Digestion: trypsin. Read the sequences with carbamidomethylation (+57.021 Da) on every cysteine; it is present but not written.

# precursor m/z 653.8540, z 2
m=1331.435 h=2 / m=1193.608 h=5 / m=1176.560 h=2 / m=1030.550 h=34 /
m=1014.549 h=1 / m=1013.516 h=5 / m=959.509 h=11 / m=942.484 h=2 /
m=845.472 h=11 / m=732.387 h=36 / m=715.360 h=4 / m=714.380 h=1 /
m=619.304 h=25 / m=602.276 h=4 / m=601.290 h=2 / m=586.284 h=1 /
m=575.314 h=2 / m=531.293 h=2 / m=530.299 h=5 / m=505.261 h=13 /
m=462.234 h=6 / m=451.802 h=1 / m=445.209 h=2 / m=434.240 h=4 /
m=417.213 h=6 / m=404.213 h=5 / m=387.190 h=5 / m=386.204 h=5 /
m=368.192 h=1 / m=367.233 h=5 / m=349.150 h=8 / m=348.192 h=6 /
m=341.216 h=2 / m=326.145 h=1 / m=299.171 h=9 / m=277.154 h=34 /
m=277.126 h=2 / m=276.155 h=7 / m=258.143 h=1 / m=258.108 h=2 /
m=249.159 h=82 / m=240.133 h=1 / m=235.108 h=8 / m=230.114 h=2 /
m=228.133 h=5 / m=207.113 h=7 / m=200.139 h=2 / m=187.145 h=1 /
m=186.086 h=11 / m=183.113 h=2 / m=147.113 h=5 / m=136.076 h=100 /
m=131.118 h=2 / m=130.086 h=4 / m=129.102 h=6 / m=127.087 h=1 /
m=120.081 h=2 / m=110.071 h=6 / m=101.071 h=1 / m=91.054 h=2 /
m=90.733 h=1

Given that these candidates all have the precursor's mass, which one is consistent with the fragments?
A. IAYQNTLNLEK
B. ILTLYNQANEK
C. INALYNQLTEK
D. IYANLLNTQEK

D, i.e. IYANLLNTQEK. Looking at matched b and y ions, we get 5 for A, 3 for B, 7 for C and 14 for D.

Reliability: near certain, 99%
Marked peaks: [(101.071, "imm. Q"), (129.102, "y1-H2O"), (130.086, "y1-NH3"), (136.076, "imm. Y"), (147.113, "y1"), (186.086, "AN internal"), (200.139, "NL-CO internal"), (207.113, "YA-CO internal"), (228.133, "NL internal"), (230.114, "TQ internal"), (235.108, "YA internal"), (249.159, "a2"), (258.108, "QE internal"), (258.143, "y2-H2O"), (276.155, "y2"), (277.154, "b2"), (299.171, "ANL internal"), (341.216, "NLL internal"), (348.192, "b3"), (349.150, "YAN internal"), (386.204, "y3-H2O"), (387.190, "y3-NH3"), (404.213, "y3"), (434.240, "a4"), (445.209, "b4-NH3"), (462.234, "b4"), (505.261, "y4"), (575.314, "b5"), (601.290, "y5-H2O"), (602.276, "y5-NH3"), (619.304, "y5"), (714.380, "y6-H2O"), (715.360, "y6-NH3"), (732.387, "y6"), (845.472, "y7"), (942.484, "y8-NH3"), (959.509, "y8"), (1013.516, "y9-NH3"), (1030.550, "y9"), (1193.608, "y10")]